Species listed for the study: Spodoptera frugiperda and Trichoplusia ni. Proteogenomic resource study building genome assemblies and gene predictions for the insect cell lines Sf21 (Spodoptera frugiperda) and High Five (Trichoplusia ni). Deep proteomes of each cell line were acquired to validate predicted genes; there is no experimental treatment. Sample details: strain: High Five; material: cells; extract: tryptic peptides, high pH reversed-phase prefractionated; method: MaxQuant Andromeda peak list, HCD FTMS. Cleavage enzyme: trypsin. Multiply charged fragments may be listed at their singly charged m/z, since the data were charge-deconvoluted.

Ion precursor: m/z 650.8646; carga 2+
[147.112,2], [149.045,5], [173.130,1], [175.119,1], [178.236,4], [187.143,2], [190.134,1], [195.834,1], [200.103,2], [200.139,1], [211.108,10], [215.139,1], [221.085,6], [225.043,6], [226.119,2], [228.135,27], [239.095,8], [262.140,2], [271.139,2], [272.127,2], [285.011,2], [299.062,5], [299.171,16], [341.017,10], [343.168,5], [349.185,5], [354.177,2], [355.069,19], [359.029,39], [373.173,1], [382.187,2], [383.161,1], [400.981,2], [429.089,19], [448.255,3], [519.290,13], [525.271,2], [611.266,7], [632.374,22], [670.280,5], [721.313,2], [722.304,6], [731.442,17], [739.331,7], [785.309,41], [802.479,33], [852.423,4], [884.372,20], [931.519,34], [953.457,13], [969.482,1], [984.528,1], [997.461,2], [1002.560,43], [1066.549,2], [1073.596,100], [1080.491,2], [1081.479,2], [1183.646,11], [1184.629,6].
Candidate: VQAAEAVLAVSSR
Estimated confidence: firm
Calculated monoisotopic mass: 1299.7147 Da; Mass error: -0.0 ppm; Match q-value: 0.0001; Order not shown by the fragments: V1-Q2
Ion assignments:
[147.112,2] "?", [149.045,5] "?", [173.130,1] "?", [175.119,1] "y1", [178.236,4] "?", [187.143,2] "?", [190.134,1] "?", [195.834,1] "?", [200.103,2] "int QA", [200.139,1] "a2", [211.108,10] "b2-NH3", [215.139,1] "?", [221.085,6] "?", [225.043,6] "?", [226.119,2] "?", [228.135,27] "b2", [239.095,8] "?", [262.140,2] "?", [271.139,2] "int QAA", [272.127,2] "int AAE", [285.011,2] "?", [299.062,5] "?", [299.171,16] "b3", [341.017,10] "?", [343.168,5] "?", [349.185,5] "y3", [354.177,2] "?", [355.069,19] "?", [359.029,39] "?", [373.173,1] "?", [382.187,2] "?", [383.161,1] "?", [400.981,2] "?", [429.089,19] "?", [448.255,3] "y4", [519.290,13] "y5", [525.271,2] "?", [611.266,7] "?", [632.374,22] "y6", [670.280,5] "?", [721.313,2] "?", [722.304,6] "?", [731.442,17] "y7", [739.331,7] "?", [785.309,41] "?", [802.479,33] "y8", [852.423,4] "?", [884.372,20] "?", [931.519,34] "y9", [953.457,13] "?", [969.482,1] "?", [984.528,1] "?", [997.461,2] "?", [1002.560,43] "y10", [1066.549,2] "?", [1073.596,100] "y11", [1080.491,2] "?", [1081.479,2] "?", [1183.646,11] "y12-H2O", [1184.629,6] "y12-NH3".